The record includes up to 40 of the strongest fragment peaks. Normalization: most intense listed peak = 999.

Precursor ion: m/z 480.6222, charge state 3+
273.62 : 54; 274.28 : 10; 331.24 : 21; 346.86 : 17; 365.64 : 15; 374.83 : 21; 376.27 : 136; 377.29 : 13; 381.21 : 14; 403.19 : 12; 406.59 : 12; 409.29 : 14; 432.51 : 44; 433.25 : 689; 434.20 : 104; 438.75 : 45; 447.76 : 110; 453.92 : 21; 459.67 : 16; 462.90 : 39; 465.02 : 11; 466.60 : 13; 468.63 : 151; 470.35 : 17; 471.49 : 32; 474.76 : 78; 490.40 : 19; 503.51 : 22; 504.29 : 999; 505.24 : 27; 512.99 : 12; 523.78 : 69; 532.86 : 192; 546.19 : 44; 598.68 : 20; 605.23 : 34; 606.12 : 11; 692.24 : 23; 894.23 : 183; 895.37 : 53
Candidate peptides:
* [TMT6plex]-LYVSSDLGK[TMT6plex], probability 0.99
Calculated monoisotopic mass: 1438.8437 Da
Share of listed intensity explained: 84%
Cleavages seen: 6 of 8
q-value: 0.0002
Protein match: VPS10 domain-containing receptor SorCS2 (Sorcs2, Q9EPR5)
Protein positions: 272-280
Residues whose order the peaks leave open: L1-V3
Matched peaks:
* 376.27 = y1
* 433.25 = y2
* 546.19 = y3
* 273.62 = y3 2+
* 331.24 = y4 2+
* 374.83 = y5 2+
* 605.23 = b3
* 692.24 = b4
* 894.23 = b6
* 447.76 = b6 2+
* 504.29 = b7 2+
* 532.86 = b8 2+
* 438.75 = b6-H2O 2+
* 523.78 = b8-H2O 2+
* 474.76 = parent-H2O 3+
* 377.29 = y1 isotope
* 434.20 = y2 isotope
* 606.12 = b3 isotope
* 895.37 = b6 isotope

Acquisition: This sample is of Mus musculus origin. Protein digestion was performed with trypsin. Fragmentation type: CID. Fragments were measured at unit resolution, so match them within 0.5 m/z.